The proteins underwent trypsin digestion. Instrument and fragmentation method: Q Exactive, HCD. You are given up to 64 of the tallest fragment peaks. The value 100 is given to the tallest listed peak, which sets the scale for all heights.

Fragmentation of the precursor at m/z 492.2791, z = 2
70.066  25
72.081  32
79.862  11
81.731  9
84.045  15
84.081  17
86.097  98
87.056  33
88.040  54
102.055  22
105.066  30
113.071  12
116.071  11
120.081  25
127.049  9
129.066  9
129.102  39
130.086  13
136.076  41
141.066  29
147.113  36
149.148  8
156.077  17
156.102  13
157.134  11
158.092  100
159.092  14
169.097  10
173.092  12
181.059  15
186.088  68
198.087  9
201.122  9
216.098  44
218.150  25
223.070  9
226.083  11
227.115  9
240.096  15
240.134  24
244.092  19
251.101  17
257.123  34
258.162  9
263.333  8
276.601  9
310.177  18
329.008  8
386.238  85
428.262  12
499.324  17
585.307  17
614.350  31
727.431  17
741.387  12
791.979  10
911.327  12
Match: NAAIDIPAAK (firm)
Mods: none | Chemical formula: C43H74N12O14 | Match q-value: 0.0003
Fragment assignments: 158.09 -> a2, 86.10 -> immonium L/I, 386.24 -> y4, 186.09 -> b2, 88.04 -> immonium D, 129.10 -> y1-H2O, 147.11 -> y1, 257.12 -> b3, 87.06 -> a1, 614.35 -> y6, 218.15 -> y2, 70.07 -> immonium P, 240.13 -> int(PAA), 499.32 -> y5, 84.08 -> immonium K-NH3, 727.43 -> y7, 240.10 -> b3-NH3, 130.09 -> y1-NH3, 169.10 -> int(PA), 201.12 -> y2-NH3